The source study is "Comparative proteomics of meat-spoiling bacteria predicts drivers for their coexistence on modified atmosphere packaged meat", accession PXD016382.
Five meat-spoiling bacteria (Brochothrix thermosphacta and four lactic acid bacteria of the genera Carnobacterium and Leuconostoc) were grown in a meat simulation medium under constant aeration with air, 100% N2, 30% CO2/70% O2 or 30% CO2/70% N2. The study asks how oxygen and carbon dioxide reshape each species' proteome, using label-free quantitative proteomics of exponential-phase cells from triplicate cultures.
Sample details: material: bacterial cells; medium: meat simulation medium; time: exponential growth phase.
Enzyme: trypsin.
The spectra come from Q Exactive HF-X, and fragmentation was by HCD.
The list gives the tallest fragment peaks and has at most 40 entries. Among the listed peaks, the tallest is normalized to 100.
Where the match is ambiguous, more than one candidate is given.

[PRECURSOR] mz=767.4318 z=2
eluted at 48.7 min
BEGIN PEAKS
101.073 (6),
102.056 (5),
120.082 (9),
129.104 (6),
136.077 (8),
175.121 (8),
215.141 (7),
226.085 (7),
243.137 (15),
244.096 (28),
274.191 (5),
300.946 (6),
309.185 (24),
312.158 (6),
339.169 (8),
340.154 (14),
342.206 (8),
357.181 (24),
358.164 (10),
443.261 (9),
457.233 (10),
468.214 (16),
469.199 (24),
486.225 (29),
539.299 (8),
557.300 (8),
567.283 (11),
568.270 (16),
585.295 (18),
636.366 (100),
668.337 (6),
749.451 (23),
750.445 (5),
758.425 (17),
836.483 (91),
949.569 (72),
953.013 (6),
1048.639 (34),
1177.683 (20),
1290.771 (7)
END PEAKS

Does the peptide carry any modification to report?
Nope.

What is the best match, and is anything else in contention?
QDLEVISLPGAHVR, probability 99%

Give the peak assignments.
y1 175.121 | y2 274.191 | y6 636.366 | y7 749.451 | y8 836.483 | y9 949.569 | y10 1048.639 | y11 1177.683 | y12 1290.771 | b2 244.096 | b3 357.181 | b4 486.225 | b5 585.295 | b2-18 226.085 | b3-18 339.169 | b3-17 340.154 | b4-18 468.214 | b4-17 469.199 | b5-18 567.283 | b5-17 568.270 | a1 101.073 | a5 557.300 | parent-18(2+) 758.425 | internal LE-28 215.141 | internal LE 243.137 | internal LEV 342.206 | internal DLE 358.164 | internal DLEV 457.233 | imm. E 102.056

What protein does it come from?
Alpha-galactosidase (KII88_02205, A0AB35FY71, Leuconostoc gelidum), residues 192 to 205; it is shared, with other genes numbering 1.

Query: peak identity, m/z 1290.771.
The ion observed at m/z 1290.771 is y12. It represents the last 12 residues (LEVISLPGAHVR), charge 1+.

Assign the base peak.
At m/z 636.366: y6, corresponding to the last 6 residues (PGAHVR), charge 1+.

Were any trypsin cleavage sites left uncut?
No missed sites.